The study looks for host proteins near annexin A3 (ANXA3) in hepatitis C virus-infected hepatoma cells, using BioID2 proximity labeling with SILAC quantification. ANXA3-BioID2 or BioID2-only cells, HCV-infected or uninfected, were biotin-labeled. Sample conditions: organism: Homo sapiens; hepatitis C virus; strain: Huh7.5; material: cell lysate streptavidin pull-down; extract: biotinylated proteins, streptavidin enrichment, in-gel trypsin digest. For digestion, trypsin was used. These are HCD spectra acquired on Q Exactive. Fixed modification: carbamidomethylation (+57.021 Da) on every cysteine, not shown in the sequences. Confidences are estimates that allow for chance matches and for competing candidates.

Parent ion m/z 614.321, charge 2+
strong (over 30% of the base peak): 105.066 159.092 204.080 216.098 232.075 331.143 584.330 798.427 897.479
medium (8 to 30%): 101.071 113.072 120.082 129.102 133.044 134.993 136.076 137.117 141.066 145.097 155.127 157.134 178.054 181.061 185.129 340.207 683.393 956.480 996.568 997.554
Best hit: CAVVDVPFGGAK[Label:13C(6)15N(2)]
Probability: 99%
Modifications: a heavy SILAC label on K12
Monoisotopic mass: 1226.6209 Da
Explained intensity: 66%
Bonds covered: 7 of 11
Neutral mass: 1226.627 Da
Ion assignments:
  120.082 imm F
  133.044 a1
  137.117 y1-H2O
  155.127 y1
  204.080 a2
  232.075 b2
  331.143 b3
  340.207 y4
  584.330 y6
  683.393 y7
  798.427 y8
  897.479 y9
  996.568 y10